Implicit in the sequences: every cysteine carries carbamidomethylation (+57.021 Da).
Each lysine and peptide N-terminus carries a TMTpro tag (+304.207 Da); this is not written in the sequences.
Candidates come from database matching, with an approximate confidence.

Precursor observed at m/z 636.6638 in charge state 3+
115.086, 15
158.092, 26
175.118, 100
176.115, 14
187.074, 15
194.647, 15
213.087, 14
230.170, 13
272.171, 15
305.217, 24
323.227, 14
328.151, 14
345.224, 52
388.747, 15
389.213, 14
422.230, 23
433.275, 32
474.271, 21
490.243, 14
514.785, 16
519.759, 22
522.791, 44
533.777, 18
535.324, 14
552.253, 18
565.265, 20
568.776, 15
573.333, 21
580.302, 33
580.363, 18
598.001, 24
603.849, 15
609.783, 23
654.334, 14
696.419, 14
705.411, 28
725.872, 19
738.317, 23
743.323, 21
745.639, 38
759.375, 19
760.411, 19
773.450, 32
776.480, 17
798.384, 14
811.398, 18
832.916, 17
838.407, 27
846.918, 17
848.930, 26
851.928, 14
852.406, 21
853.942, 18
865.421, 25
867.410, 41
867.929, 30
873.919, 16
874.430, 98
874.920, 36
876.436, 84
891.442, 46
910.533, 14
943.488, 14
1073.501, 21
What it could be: {"WEEDRDTVVEGLR": 0.99}
Mods: only the fixed ones | Molecular formula: C76[13C]7H131N21[15N]2O28 | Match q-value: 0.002 | Protein match: 1-acyl-sn-glycerol-3-phosphate acyltransferase gamma (AGPAT3, Q9NRZ7) | Residues: 148-160 | Taxon: Homo sapiens | Neutral mass: 1906.970 Da
Peak annotations:
| m/z | ion |
|---|---|
| 175.118 | y1 |
| 345.224 | y3 |
| 474.271 | y4 |
| 573.333 | y5 |
| 773.450 | y7 |
| 522.791 | y9++ |
| 580.302 | y10++ |
| 158.092 | y1-NH3 |
| 609.783 | b7-H2O++ |

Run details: Sample origin: Homo sapiens. The sample: run type: fraction series; material: spinal cord tissue; extract: high-pH reversed-phase peptide fraction; fraction: 43. The digest was prepared with trypsin. Instrument: Orbitrap Astral, HCD.